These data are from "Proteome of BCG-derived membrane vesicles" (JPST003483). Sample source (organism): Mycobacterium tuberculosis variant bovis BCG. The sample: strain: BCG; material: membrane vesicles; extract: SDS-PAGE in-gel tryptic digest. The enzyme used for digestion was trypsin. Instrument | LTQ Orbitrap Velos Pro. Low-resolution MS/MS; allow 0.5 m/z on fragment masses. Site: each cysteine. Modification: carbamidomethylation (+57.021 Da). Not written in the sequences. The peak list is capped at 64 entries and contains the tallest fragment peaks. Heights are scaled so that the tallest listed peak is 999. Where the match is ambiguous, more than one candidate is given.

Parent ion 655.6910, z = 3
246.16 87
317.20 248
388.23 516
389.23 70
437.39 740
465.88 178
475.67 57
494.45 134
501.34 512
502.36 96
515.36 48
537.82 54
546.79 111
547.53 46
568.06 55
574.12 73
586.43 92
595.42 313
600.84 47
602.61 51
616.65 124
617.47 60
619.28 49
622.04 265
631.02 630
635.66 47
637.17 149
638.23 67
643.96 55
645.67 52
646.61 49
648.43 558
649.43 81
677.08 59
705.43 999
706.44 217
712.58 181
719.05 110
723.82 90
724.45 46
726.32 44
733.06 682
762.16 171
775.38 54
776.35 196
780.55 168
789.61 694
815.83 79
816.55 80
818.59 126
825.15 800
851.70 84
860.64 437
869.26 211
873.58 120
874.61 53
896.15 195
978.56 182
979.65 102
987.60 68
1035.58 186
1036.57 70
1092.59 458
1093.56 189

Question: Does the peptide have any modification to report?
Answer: No.

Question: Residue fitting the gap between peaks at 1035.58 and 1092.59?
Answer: Taking the difference yields 57.01, in agreement with glycine (G), residue mass 57.02.

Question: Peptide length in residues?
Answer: 20 residues.

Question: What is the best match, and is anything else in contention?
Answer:
  DLTLVAHDLGGPAGFLAAAR | near certain, 99%

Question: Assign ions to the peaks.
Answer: 246.16 (y2), 317.20 (y3), 388.23 (y4), 389.23 (y4 isotope), 437.39 (y9^2+), 465.88 (y10^2+), 494.45 (y11^2+), 501.34 (y5), 502.36 (y5 isotope), 537.82 (b11-H2O^2+), 546.79 (b11^2+), 586.43 (b12-H2O^2+), 595.42 (b12^2+), 622.04 (b13-H2O^2+), 631.02 (b13^2+), 648.43 (y6), 649.43 (y6 isotope), 677.08 (y14^2+), 705.43 (y7), 706.44 (y7 isotope), 712.58 (y15^2+), 723.82 (b15-H2O^2+), 733.06 (b15^2+), 762.16 (y16^2+), 776.35 (y8), 780.55 (b16-H2O^2+), 789.61 (b16^2+), 818.59 (y17^2+), 825.15 (b17^2+), 851.70 (b18-H2O^2+), 860.64 (b18^2+), 869.26 (y18^2+), 873.58 (y9), 874.61 (y9 isotope), 896.15 (b19^2+), 978.56 (b9), 979.65 (b9 isotope), 987.60 (y11), 1035.58 (b10), 1036.57 (b10 isotope), 1092.59 (b11), 1093.56 (b11 isotope)

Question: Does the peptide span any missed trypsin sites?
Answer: Count: 0.

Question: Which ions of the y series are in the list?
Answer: y2, y3, y4, y5, y6, y7, y8, y9, y10, y11, y14, y15, y16, y17 and y18.